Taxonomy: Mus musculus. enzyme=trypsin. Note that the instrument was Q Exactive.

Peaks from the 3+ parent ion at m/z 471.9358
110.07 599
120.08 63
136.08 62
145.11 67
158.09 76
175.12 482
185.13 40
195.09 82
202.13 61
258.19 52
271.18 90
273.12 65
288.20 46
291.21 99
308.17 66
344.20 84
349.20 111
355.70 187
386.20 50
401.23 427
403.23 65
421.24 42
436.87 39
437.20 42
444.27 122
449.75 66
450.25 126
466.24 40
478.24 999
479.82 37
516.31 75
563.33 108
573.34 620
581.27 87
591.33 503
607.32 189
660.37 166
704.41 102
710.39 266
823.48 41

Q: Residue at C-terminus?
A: Arginine, i.e. R.

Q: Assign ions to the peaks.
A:
* 175.12 = y1 +R
* 403.23 = y3 +LD
* 516.31 = y4 +L
* 573.34 = y5 +G
* 710.39 = y6 +H
* 355.70 = y6(2+)
* 823.48 = y7 +I
* 202.13 = b1 +(+144.10)-G
* 349.20 = b2 +F
* 478.24 = b3 +E
* 591.33 = b4 +I
* 704.41 = b5 +I
* 421.24 = b6(2+) +H
* 449.75 = b7(2+) +G
* 158.09 = y1-NH3
* 273.12 = y2-NH3
* 386.20 = y3-NH3
* 450.25 = a3
* 563.33 = a4
* 195.09 = int(HG)
* 308.17 = int(IHG)
* 110.07 = H immonium
* 120.08 = F immonium
* 145.11 = whole tag

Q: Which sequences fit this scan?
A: (+144.10)-GFEIIHGLLDR
Confidence: near certain, 99%